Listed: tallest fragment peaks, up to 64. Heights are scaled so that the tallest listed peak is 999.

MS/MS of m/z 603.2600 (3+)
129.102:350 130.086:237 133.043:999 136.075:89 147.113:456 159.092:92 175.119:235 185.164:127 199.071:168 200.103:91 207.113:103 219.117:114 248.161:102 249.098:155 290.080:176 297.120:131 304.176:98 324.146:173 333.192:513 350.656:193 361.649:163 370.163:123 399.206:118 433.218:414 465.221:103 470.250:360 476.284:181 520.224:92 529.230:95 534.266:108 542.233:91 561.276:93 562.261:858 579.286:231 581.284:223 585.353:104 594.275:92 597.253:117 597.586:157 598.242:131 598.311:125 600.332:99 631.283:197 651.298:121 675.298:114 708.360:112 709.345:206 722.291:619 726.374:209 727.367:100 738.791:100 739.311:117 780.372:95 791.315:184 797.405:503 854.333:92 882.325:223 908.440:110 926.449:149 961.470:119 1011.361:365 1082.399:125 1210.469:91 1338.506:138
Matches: {"RFEEC(+57.02)C(+57.02)EAQQHWK": 0.99}
Theoretical neutral mass: 1806.7566 Da; Bonds covered: 11 of 12; From protein: Tetratricopeptide repeat protein 39A (TTC39A, Q5SRH9); Species: Homo sapiens; Measured neutral mass: 1806.758 Da; Stretches of unproven order: R1-F2
Fragment annotation: 129.10 [y(1)-H2O]; 130.09 [y(1)-NH3]; 133.04 [immonium C(cam)]; 147.11 [y(1)]; 159.09 [immonium W]; 200.10 [int AQ]; 290.08 [int EC(+57.02)]; 304.18 [b(2)]; 324.15 [int HW]; 333.19 [y(2)]; 361.65 [b(5)++]; 399.21 [y(6)++]; 433.22 [b(3)]; 465.22 [int AQQH]; 470.25 [y(3)]; 534.27 [a(4)]; 562.26 [b(4)]; 581.28 [y(4)-NH3]; 597.25 [precursor-H2O+++]; 597.59 [precursor-NH3+++]; 598.31 [y(4)]; 709.35 [y(5)-NH3]; 722.29 [b(5)]; 726.37 [y(5)]; 727.37 [y(5) isotope]; 780.37 [y(6)-NH3]; 797.41 [y(6)]; 854.33 [a(6)]; 882.33 [b(6)]; 908.44 [y(7)-H2O]; 926.45 [y(7)]; 1011.36 [b(7)]; 1082.40 [b(8)]; 1210.47 [b(9)]; 1338.51 [b(10)]

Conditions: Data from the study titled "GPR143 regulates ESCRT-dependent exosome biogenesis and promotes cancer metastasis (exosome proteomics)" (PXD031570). Organism(s): Homo sapiens. The sample: strain: MCF7; material: exosomes. Tandem mass spectra were obtained on Q Exactive.